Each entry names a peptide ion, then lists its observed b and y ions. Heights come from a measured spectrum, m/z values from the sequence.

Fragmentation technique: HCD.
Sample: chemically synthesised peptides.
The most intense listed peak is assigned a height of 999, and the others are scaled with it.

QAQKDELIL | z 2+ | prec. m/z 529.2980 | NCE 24
132.102 (282) y1
200.103 (47) b2
245.186 (280) y2
328.162 (12) b3
350.667 (13) b6++
358.270 (5) y3
407.209 (374) b7++
456.257 (7) b4
463.751 (504) b8++
571.283 (13) b5
700.326 (66) b6
730.435 (84) y6
813.410 (999) b7
858.493 (80) y7
926.494 (226) b8
929.530 (23) y8

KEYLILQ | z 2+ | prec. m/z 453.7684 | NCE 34
147.076 (999) y1
258.145 (148) b2
260.160 (332) y2
373.245 (3) y3
421.208 (97) b3
534.292 (301) b4
647.376 (473) b5
760.460 (107) b6

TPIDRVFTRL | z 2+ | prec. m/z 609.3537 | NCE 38
132.102 (114) y1
199.108 (332) b2
288.203 (87) y2
292.164 (85) b5++
312.192 (65) b3
389.251 (117) y3
396.248 (999) y6++
415.232 (54) b7++
427.219 (80) b4
453.761 (109) y7++
510.303 (105) y8++
536.319 (390) y4
543.806 (384) b9++
558.830 (351) y9++
583.320 (145) b5
635.388 (473) y5
682.388 (76) b6
829.457 (169) b7
906.516 (38) y7
930.504 (91) b8

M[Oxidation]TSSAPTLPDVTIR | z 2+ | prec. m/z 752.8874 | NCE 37
175.119 (162) y1
249.090 (644) b2
288.203 (29) y2
336.122 (57) b3
389.251 (67) y3
423.154 (18) b4
488.319 (410) y4
506.295 (21) y9++
603.346 (25) y5
700.399 (387) y6
813.483 (79) y7
914.531 (69) y8
1011.583 (999) y9
1082.620 (137) y10
1169.652 (142) y11
1256.684 (140) y12
1357.732 (16) y13

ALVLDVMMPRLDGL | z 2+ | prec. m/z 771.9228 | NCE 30
132.102 (380) y1
185.128 (955) b2
189.123 (126) y2
284.197 (999) b3
512.308 (293) b5
611.376 (154) b6
670.388 (925) y6
801.429 (370) y7
932.469 (680) y8
1031.538 (347) y9
1146.565 (667) y10
1259.649 (271) y11

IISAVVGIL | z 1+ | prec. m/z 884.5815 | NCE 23
227.175 (18) b2
314.207 (12) b3
385.245 (104) b4
401.276 (79) y4
484.313 (556) b5
500.344 (50) y5
571.381 (30) y6
583.381 (539) b6
640.403 (909) b7
658.413 (32) y7
753.487 (999) b8

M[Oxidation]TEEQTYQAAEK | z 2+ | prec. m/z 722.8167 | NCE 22
147.113 (260) y1
249.090 (999) b2
276.155 (357) y2
347.193 (398) y3
378.133 (468) b3
418.230 (525) y4
469.733 (15) y8++
507.176 (496) b4
546.288 (428) y5
598.775 (58) y10++
635.234 (350) b5
709.352 (586) y6
736.282 (252) b6
810.399 (724) y7
899.345 (139) b7
938.458 (606) y8
1027.404 (195) b8
1067.500 (738) y9
1098.441 (177) b9
1169.478 (154) b10
1196.543 (592) y10
1297.591 (90) y11
1298.521 (180) b11

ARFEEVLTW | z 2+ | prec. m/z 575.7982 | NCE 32
205.097 (794) y1
228.146 (27) b2
306.145 (752) y2
317.153 (14) b5++
366.687 (15) b6++
375.214 (6) b3
419.229 (11) y3
423.229 (7) b7++
473.753 (113) b8++
504.257 (73) b4
633.299 (517) b5
732.367 (848) b6
845.452 (999) b7
946.499 (512) b8

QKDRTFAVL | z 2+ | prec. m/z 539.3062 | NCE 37
132.102 (563) y1
231.170 (437) y2
424.225 (84) b7++
473.759 (81) b8++
528.289 (54) b4
629.337 (61) b5
706.425 (121) y6
776.405 (177) b6
821.452 (460) y7
847.442 (999) b7
946.510 (188) b8
949.547 (111) y8